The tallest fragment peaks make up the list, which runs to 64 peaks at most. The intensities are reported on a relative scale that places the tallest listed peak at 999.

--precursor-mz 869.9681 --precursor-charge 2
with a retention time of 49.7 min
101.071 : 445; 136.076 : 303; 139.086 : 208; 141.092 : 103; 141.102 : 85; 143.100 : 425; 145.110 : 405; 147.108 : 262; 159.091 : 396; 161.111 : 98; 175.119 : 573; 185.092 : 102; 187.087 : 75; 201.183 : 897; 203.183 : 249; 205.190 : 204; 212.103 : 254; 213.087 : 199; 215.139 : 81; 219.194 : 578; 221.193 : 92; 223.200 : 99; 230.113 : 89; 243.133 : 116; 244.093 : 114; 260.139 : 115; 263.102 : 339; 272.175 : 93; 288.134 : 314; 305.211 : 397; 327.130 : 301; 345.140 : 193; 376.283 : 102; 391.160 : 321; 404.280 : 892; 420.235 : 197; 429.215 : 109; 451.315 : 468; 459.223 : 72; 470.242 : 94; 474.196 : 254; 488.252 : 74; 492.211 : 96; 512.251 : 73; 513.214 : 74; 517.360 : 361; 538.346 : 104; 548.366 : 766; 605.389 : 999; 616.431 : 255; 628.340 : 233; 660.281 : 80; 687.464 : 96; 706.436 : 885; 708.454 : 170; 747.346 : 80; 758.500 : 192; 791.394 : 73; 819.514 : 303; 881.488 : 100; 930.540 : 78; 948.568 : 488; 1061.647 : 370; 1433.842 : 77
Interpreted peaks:
- y3, 605.39
- y4, 706.44
- y2, 548.37
- y6, 948.57
- y1, 451.32
- Imm-Q, 101.07
- intact tag, 305.21
- Imm-W, 159.09
- y7, 1061.65
- b2, 263.10
- b3, 391.16
- y5, 819.51
- int(DQT-H2O), 327.13
- b4-H2O, 474.20
- int(DQT), 345.14
- b4, 492.21
- b5-H2O, 660.28
- y6-H2O, 930.54
Top hit: FDQTWLEITGPK[+304.2054] (confidence 99%)
Molecular formula: C74[13C]7H123N18[15N]O23
Theoretical neutral mass: 1737.9244 Da
Error: -1.6 ppm
Intensity explained: 43%
Backbone bonds with an ion: 10 of 11
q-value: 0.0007

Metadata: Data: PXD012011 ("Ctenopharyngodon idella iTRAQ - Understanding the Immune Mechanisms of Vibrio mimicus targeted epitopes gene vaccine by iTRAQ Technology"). Organism: Ctenopharyngodon idella. Digested with trypsin. Analysis was carried out on Q Exactive.